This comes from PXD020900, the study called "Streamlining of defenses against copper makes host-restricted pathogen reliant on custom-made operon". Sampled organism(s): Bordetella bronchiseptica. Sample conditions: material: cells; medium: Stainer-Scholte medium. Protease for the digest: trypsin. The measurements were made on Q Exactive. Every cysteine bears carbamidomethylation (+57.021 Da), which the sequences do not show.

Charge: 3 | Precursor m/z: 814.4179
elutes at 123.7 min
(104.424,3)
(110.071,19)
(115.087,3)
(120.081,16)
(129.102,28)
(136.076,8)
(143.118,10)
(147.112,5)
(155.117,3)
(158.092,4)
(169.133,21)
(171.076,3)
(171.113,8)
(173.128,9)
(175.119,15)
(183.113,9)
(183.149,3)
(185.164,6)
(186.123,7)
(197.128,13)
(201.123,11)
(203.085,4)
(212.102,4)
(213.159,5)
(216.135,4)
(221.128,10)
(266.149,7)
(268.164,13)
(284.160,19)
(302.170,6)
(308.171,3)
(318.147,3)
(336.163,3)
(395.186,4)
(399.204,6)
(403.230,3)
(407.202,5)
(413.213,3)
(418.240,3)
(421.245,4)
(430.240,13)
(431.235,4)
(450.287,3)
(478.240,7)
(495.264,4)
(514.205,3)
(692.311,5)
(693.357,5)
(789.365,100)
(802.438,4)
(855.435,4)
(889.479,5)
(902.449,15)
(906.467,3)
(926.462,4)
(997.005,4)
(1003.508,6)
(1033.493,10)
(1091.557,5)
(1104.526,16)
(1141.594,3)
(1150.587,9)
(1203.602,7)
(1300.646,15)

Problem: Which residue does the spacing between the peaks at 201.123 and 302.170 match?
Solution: The difference is 101.047, which corresponds to threonine (T), residue mass 101.048.

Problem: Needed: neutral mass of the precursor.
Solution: It is 2440.232 Da, since (m/z − 1.00728) × 3 gives that value.

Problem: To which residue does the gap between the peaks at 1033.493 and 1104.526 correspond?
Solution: Measured gap 71.033 versus residue mass 71.037: a match to alanine (A).

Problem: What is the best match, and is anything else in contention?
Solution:
1. ISTFPTHAASKPVAMIPNCAATR (confidence 0.99)

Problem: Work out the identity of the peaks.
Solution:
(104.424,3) none
(110.071,19) imm(H)
(115.087,3) none
(120.081,16) imm(F)
(129.102,28) none
(136.076,8) none
(143.118,10) int VA-CO
(147.112,5) none
(155.117,3) none
(158.092,4) y1-NH3
(169.133,21) int PV-CO
(171.076,3) none
(171.113,8) int VA
(173.128,9) a2
(175.119,15) y1
(183.113,9) b2-H2O
(183.149,3) none
(185.164,6) none
(186.123,7) none
(197.128,13) int PV
(201.123,11) b2
(203.085,4) int AM
(212.102,4) int PN
(213.159,5) none
(216.135,4) int SK
(221.128,10) none
(266.149,7) none
(268.164,13) int PVA
(284.160,19) b3-H2O
(302.170,6) b3
(308.171,3) none
(318.147,3) none
(336.163,3) int PTH
(395.186,4) y7++
(399.204,6) int PVAM
(403.230,3) none
(407.202,5) int PTHA
(413.213,3) none
(418.240,3) y4
(421.245,4) none
(430.240,13) none
(431.235,4) none
(450.287,3) none
(478.240,7) int PTHAA
(495.264,4) none
(514.205,3) int PNCAA
(692.311,5) y6
(693.357,5) none
(789.365,100) y7
(802.438,4) none
(855.435,4) b8
(889.479,5) none
(902.449,15) y8
(906.467,3) none
(926.462,4) b9
(997.005,4) y19++
(1003.508,6) b19-H2O++
(1033.493,10) y9
(1091.557,5) none
(1104.526,16) y10
(1141.594,3) b11
(1150.587,9) none
(1203.602,7) y11
(1300.646,15) y12

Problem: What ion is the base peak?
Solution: At m/z 789.365: y7, corresponding to the last 7 residues (PNCAATR), charge 1+.